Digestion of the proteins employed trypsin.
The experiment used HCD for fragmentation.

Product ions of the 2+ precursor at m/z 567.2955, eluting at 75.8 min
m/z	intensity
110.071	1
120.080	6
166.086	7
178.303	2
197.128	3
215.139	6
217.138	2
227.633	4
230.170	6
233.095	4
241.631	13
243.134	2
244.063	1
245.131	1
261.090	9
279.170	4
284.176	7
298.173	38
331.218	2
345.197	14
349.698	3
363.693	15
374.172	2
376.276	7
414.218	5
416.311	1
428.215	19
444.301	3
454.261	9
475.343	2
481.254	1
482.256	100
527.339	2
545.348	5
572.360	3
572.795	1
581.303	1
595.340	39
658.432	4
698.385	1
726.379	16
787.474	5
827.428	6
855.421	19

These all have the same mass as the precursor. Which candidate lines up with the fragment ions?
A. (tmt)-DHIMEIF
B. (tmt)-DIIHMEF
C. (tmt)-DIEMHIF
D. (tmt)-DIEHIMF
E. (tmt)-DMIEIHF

Selected: A, (tmt)-DHIMEIF.

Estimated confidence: 99%
Marked peaks:
m/z 166.086: y1
m/z 279.170: y2
m/z 345.197: b1
m/z 482.256: b2
m/z 595.340: b3
m/z 726.379: b4
m/z 363.693: b4++
m/z 855.421: b5
m/z 428.215: b5++
m/z 454.261: a2
m/z 698.385: a4
m/z 827.428: a5
m/z 215.139: internal EI-CO
m/z 217.138: internal IM-CO
m/z 233.095: internal ME-CO
m/z 243.134: internal EI
m/z 245.131: internal IM
m/z 261.090: internal ME
m/z 374.172: internal IME
m/z 110.071: Imm-H
m/z 120.080: Imm-F
m/z 230.170: intact tag